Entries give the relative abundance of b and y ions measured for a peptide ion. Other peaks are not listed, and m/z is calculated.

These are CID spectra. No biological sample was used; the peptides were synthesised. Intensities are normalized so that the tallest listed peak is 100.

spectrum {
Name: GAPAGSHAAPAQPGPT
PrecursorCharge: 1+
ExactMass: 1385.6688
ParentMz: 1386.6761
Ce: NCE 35
m/z	Int. (%)	annotation
499.251	1	y5
570.288	1	y6
578.268	3	b7
649.305	15	b8
667.341	25	y7
720.342	76	b9
738.378	13	y8
809.415	1	y9
817.395	2	b10
888.432	20	b11
946.474	9	y10
1016.491	100	b12
1090.528	3	y12
1113.544	3	b13
1161.565	1	y13
1170.565	9	b14
1258.617	11	y14
1267.618	1	b15
}

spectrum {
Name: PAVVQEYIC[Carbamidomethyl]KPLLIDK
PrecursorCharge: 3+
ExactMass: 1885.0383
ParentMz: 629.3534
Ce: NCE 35
m/z	Int. (%)	annotation
262.140	4	y2
268.166	6	b3
349.726	1	y6^2
367.234	4	b4
375.224	4	y3
413.773	1	y7^2
488.308	3	y4
493.789	6	y8^2
495.293	3	b5
550.331	4	y9^2
594.808	1	b10^2
601.392	6	y5
624.335	1	b6
631.862	1	y10^2
643.334	1	b11^2
696.384	5	y11^2
698.445	15	y6
756.418	6	b13^2
760.413	26	y12^2
787.398	12	b7
809.947	64	y13^2
812.960	10	b14^2
826.540	4	y7
859.482	100	y14^2
870.474	14	b15^2
895.000	38	y15^2
900.483	6	b8
986.570	8	y8
1060.513	3	b9
1099.654	2	y9
1188.608	1	b10
1262.718	2	y10
1391.760	1	y11
1519.819	1	y12
}

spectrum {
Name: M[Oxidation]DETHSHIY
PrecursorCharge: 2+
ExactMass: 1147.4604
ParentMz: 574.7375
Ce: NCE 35
m/z	Int. (%)	annotation
182.081	3	y1
260.132	1	y4^2
263.070	7	b2
295.165	14	y2
359.129	1	b6^2
379.185	1	y6^2
392.112	6	b3
427.659	76	b7^2
432.224	4	y3
443.706	5	y7^2
484.201	100	b8^2
493.160	17	b4
501.220	2	y8^2
519.256	11	y4
630.219	7	b5
656.315	8	y5
717.251	3	b6
757.363	11	y6
854.310	54	b7
886.405	7	y7
967.394	4	b8
1001.432	2	y8
}

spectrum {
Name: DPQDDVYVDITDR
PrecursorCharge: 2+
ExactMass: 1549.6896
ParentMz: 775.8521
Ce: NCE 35
m/z	Int. (%)	annotation
290.146	4	y2
341.146	6	b3
391.194	19	y3
441.222	3	y7^2
456.173	13	b4
504.278	18	y4
548.269	2	y9^2
571.199	17	b5
619.305	56	y5
669.812	8	y11^2
670.268	62	b6
718.339	67	y12^2
718.373	67	y6
833.331	29	b7
881.436	100	y7
932.400	39	b8
980.505	22	y8
1047.427	9	b9
1095.532	24	y9
1160.511	17	b10
1210.559	27	y10
1261.558	4	b11
1338.617	5	y11
1376.585	2	b12
1435.670	1	y12
}